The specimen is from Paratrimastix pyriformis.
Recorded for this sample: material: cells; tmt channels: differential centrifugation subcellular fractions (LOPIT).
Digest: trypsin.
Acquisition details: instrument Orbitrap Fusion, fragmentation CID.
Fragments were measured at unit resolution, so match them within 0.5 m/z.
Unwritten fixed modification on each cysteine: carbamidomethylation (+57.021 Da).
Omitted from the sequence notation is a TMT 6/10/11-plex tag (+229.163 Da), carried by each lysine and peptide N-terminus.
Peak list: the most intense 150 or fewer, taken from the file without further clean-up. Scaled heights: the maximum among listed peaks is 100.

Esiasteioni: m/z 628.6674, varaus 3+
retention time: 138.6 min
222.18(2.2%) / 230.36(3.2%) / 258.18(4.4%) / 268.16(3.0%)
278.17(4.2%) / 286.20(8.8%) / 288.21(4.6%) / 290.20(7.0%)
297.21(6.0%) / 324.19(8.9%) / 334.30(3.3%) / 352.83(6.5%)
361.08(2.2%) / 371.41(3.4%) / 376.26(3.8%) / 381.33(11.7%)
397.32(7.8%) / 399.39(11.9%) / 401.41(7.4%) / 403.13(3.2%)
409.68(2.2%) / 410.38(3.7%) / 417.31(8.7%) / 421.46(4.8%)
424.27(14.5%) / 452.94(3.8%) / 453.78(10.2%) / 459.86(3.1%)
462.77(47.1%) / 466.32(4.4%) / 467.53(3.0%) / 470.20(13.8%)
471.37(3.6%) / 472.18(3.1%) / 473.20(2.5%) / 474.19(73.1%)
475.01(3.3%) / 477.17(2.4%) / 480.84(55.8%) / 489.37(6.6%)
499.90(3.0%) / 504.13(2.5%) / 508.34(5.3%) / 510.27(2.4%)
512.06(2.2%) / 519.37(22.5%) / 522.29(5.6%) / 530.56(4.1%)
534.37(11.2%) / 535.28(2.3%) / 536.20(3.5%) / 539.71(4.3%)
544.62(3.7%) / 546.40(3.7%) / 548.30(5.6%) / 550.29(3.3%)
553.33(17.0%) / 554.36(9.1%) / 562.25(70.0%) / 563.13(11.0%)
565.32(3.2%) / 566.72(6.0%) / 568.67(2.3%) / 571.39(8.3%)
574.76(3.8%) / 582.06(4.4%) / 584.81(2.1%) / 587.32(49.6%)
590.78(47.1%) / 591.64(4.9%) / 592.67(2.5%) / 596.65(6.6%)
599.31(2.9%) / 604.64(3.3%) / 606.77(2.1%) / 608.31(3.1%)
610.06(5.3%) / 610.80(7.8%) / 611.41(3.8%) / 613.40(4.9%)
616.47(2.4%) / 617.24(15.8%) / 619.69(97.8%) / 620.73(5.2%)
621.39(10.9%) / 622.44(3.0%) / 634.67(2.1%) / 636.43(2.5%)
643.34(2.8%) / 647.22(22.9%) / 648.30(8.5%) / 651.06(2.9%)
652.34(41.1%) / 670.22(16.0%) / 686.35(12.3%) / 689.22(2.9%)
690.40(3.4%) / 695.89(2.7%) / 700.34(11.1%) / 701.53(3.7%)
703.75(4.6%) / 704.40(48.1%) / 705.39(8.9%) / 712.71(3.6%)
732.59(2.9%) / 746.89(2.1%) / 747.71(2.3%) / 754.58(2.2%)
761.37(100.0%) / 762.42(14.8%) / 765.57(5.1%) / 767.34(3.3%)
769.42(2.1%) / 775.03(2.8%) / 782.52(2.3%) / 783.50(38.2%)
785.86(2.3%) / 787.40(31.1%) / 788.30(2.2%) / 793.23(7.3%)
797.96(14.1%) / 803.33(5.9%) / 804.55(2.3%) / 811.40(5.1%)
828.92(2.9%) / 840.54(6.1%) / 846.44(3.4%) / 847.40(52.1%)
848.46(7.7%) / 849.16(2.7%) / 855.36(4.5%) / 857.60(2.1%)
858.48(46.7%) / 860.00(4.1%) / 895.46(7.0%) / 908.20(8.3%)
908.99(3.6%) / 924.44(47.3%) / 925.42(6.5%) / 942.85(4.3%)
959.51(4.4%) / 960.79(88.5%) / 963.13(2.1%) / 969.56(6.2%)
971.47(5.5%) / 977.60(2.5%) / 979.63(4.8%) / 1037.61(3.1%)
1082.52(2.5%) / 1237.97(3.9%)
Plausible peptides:
#1 LQGDGFLYGGPFLDR (secure)
Monoisotopic mass: 1882.9780 Da; Explained intensity: 47%; Backbone bonds with an ion: 10 of 14; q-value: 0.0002; Protein's organism: Paratrimastix pyriformis; Precursor neutral mass: 1882.980 Da; Residues whose order the peaks leave open: L1-D4, D14-R15
Peak labels:
290.20,y2
324.19,y5(2+)
381.33,y7(2+)
403.13,y3
424.27,b6(2+)
453.78,y8-H2O(2+)
462.77,y8(2+)
480.84,b7(2+)
519.37,y9(2+)
550.29,y4
553.33,b8-H2O(2+)
562.25,b8(2+)
590.78,b9(2+)
619.69,b10(2+)
621.39,y11(2+)
643.34,b4
647.22,y5
648.30,y5 iso1
686.35,y6-H2O
700.34,b5
701.53,b5 iso1
704.40,y6
705.39,y6 iso1
761.37,y7
762.42,y7 iso1
797.96,b13(2+)
847.40,b6
848.46,b6 iso1
924.44,y8
925.42,y8 iso1
1037.61,y9